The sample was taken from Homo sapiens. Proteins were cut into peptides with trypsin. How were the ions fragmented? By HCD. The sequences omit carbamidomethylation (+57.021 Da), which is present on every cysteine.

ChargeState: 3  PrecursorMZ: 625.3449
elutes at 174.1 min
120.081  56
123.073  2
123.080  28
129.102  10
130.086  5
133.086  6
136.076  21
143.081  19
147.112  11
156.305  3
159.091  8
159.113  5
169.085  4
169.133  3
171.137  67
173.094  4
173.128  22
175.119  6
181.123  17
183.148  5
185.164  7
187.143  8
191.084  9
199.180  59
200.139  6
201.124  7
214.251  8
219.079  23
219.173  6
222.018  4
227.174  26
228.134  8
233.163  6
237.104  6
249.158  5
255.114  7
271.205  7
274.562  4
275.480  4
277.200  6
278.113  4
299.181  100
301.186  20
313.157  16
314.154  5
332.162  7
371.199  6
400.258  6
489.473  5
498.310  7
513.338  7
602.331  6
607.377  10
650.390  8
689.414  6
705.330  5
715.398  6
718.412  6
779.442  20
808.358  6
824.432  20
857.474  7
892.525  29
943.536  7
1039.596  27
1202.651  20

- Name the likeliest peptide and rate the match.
  IISMLNYFLQ[Deamidated]HLVGPK, almost certain, 99%

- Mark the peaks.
  147.112 y1+, 301.186 y3+, 400.258 y4+, 513.338 y5+, 650.390 y6+, 779.442 y7+, 892.525 y8+, 1039.596 y9+, 1202.651 y10+, 715.398 y12++, 824.432 y14++, 227.174 b2+, 129.102 y1-H2O+, 130.086 y1-NH3+, 199.180 a2+, 314.154 int. ISM-H2O, 332.162 int. ISM, 120.081 imm F, 136.076 imm Y